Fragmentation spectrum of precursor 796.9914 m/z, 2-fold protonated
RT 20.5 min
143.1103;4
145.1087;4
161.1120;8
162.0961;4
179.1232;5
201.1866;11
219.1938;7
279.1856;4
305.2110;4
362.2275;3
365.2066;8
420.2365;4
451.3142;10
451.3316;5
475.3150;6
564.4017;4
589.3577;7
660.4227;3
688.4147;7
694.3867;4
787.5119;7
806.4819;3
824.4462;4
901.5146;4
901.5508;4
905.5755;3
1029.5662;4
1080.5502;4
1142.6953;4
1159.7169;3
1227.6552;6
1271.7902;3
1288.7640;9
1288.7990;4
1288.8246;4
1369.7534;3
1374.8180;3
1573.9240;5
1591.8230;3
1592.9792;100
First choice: (+304.21)-GLNVVNQIK(+304.21)
Match probability: 0.98
Close rivals: none
PTMs: an iTRAQ 8-plex tag on the N-terminus and an iTRAQ 8-plex tag on K9; Elemental formula: C57[13C]14H125N19[15N]2O19; Monoisotopic mass: 1591.9871 Da; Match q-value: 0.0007; Protein: peroxidase (Ahy_B04g069830, A0A444ZDP0); Position in protein: 104-112; Taxon: Arachis hypogaea; Observed mass: 1591.968 Da; Residues the ladder does not order: none
Ion assignments: 451.3142 y1 +K(+304.21), 564.4017 y2 +I, 905.5755 y5 +VNQ, 362.2275 b1 +(+304.21)-G, 475.3150 b2 +L, 589.3577 b3 +N, 787.5119 b5 +VV, 901.5508 b6 +N, 1142.6953 b8 +QI, 305.2110 cleaved tag

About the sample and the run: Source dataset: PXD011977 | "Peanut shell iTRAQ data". Source organism: Arachis hypogaea. Experimental condition: run type: fraction series; material: shell; extract: high-pH reversed-phase peptide fraction; itraq channels: mixed treatment conditions. Enzyme used for proteolysis: trypsin. Measured on TripleTOF 5600.